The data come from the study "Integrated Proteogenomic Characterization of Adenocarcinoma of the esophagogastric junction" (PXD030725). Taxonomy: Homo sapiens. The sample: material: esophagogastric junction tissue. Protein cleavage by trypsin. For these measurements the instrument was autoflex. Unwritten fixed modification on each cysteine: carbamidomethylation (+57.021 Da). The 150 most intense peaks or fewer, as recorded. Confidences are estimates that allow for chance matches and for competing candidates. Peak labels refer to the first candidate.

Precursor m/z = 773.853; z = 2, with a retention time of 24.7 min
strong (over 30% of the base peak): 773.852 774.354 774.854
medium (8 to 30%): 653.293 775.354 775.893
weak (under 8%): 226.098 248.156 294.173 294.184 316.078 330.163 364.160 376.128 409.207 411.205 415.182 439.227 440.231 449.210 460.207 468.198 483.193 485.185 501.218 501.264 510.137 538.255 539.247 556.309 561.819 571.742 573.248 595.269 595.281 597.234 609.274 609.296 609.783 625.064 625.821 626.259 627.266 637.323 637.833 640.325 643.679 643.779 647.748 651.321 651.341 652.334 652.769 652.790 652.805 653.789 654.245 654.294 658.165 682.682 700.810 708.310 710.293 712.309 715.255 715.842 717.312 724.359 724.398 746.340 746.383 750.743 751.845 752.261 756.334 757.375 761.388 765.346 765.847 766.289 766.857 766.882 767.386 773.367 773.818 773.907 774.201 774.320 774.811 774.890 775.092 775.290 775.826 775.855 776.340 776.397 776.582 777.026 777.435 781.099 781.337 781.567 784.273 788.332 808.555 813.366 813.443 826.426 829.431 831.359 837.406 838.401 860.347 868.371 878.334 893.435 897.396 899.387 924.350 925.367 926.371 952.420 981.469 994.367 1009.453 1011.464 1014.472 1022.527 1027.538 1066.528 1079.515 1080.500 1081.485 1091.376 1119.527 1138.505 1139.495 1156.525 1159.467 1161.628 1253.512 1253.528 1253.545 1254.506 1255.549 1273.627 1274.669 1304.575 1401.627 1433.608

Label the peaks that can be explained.
294.184 is y2, 409.207 is y3, 538.255 is y4, 651.341 is y5, 837.406 is y7, 952.420 is y8, 1080.500 is y9, 609.274 is y10²⁺, 1304.575 is y11, 652.790 is y11²⁺, 1433.608 is y12, 717.312 is y12²⁺, 330.163 is b3, 595.281 is b5, 781.337 is b7, 1009.453 is b9, 1138.505 is b10, 1253.528 is b11, 627.266 is b11²⁺, 700.810 is b12²⁺, 468.198 is y8-NH3²⁺, 643.779 is y11-H2O²⁺, 708.310 is y12-H2O²⁺, 449.210 is b4-H2O, 765.346 is prec-NH3²⁺, 773.852 is prec²⁺, 415.182 is int DADI, 765.847 is prec-NH3²⁺ M+1

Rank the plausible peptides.
LESHQDADIEDFK
Probability: 99%
Next best: none found

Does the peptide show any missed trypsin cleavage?
It has none.